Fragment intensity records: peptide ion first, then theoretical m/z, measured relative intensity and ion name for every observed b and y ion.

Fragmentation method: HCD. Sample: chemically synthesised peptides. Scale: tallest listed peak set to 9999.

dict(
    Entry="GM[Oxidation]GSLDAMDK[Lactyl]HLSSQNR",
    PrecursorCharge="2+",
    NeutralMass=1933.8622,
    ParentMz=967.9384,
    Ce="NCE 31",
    data=[(175.1190,2251,"y_1"),(205.0641,1637,"b_2"),(262.0856,503,"b_3"),(289.1619,1262,"y_2"),(349.1176,893,"b_4"),(417.2205,1841,"y_3"),(462.2017,550,"b_5"),(504.2525,3388,"y_4"),(521.2755,769,"y_8^2"),(577.2286,607,"b_6"),(578.7889,503,"y_9^2"),(591.2845,9999,"y_5"),(644.3091,832,"y_10^2"),(648.2657,144,"b_7"),(679.8277,1333,"y_11^2"),(704.3686,6616,"y_6"),(716.3158,129,"b_13^2"),(737.3412,2135,"y_12^2"),(779.3062,462,"b_8"),(793.8832,610,"y_13^2"),(837.3992,117,"y_14^2"),(841.4275,6816,"y_7"),(865.9100,2141,"y_15^2"),(894.3332,359,"b_9"),(939.4277,101,"y_16^2"),(1041.5436,4897,"y_8"),(1094.4492,545,"b_10"),(1156.5706,4399,"y_9"),(1231.5082,1094,"b_11"),(1287.6110,2510,"y_10"),(1344.5923,1629,"b_12"),(1358.6481,3164,"y_11"),(1431.6243,234,"b_13"),(1473.6750,2666,"y_12"),(1518.6562,54,"b_14"),(1586.7592,448,"y_13"),(1673.7911,49,"y_14"),(1730.8126,362,"y_15")]
)

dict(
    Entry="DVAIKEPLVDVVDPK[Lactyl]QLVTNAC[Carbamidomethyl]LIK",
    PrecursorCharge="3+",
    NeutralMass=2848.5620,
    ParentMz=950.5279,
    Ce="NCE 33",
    data=[(147.1128,5380,"y_1"),(215.1026,7465,"b_2"),(260.1969,2147,"y_2"),(286.1397,9999,"b_3"),(373.2809,968,"y_3"),(399.2238,3747,"b_4"),(527.3188,1317,"b_5"),(656.3614,6118,"b_6"),(753.4141,2300,"b_7"),(866.4982,5122,"b_8"),(943.0086,763,"y_16^2"),(965.5666,4072,"b_9"),(1080.5935,8710,"b_10"),(1179.6620,3303,"b_11"),(1278.7303,4294,"b_12"),(1393.7573,6010,"b_13")]
)

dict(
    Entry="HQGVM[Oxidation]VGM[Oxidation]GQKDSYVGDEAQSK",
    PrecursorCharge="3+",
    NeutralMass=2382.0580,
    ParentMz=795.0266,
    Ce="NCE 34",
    data=[(147.1128,2049,"y_1"),(181.6053,1550,"y_3^2"),(234.1448,6396,"y_2"),(266.1248,9999,"b_2"),(285.1287,1076,"b_5^2"),(323.1462,1490,"b_3"),(362.2034,1957,"y_3"),(363.1736,852,"b_7^2"),(422.2146,3757,"b_4"),(433.2405,4497,"y_4"),(562.2831,3918,"y_5"),(569.2501,2627,"b_5"),(663.8123,1180,"y_12^2"),(668.3185,2168,"b_6"),(677.3101,1094,"y_6"),(725.3399,1366,"b_7"),(734.3315,8837,"y_7"),(775.8400,685,"b_14^2"),(825.3741,682,"b_15^2"),(833.4000,4736,"y_8"),(872.3753,840,"b_8"),(911.3984,1359,"b_17^2"),(981.4326,725,"y_18^2"),(996.4633,2951,"y_9"),(1057.4553,1229,"b_10"),(1059.4775,628,"y_20^2"),(1075.4675,623,"b_20^2"),(1083.4952,4399,"y_10"),(1198.5222,3779,"y_11"),(1326.6172,1705,"y_12"),(1511.6973,837,"y_14")]
)

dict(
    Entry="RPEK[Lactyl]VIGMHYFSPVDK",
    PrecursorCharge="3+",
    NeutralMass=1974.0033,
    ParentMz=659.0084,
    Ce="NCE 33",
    data=[(147.1128,3444,"y_1"),(254.1611,726,"b_2"),(262.1397,5956,"y_2"),(292.1635,596,"b_4^2"),(341.6978,609,"b_5^2"),(361.2082,322,"y_3"),(383.2037,644,"b_3"),(398.2398,231,"b_6^2"),(426.7505,1214,"b_7^2"),(458.2609,3183,"y_4"),(496.7455,2444,"y_8^2"),(545.2930,1822,"y_5"),(560.8002,7675,"b_9^2"),(562.2657,164,"y_9^2"),(583.3198,1319,"b_4"),(590.7764,281,"y_10^2"),(642.3319,5317,"b_10^2"),(647.3184,263,"y_11^2"),(682.3882,2585,"b_5"),(692.3614,3027,"y_6"),(715.8661,3022,"b_11^2"),(759.3821,5297,"b_12^2"),(795.4723,1315,"b_6"),(807.9085,1059,"b_13^2"),(852.4938,4091,"b_7"),(855.4247,4228,"y_7"),(857.4427,771,"b_14^2"),(914.9562,1289,"b_15^2"),(983.5342,9999,"b_8"),(992.4836,1499,"y_8"),(1120.5931,1911,"b_9"),(1123.5240,196,"y_9"),(1180.5455,887,"y_10"),(1283.6565,426,"b_10"),(1293.6296,317,"y_11"),(1430.7250,454,"b_11"),(1517.7570,375,"b_12")]
)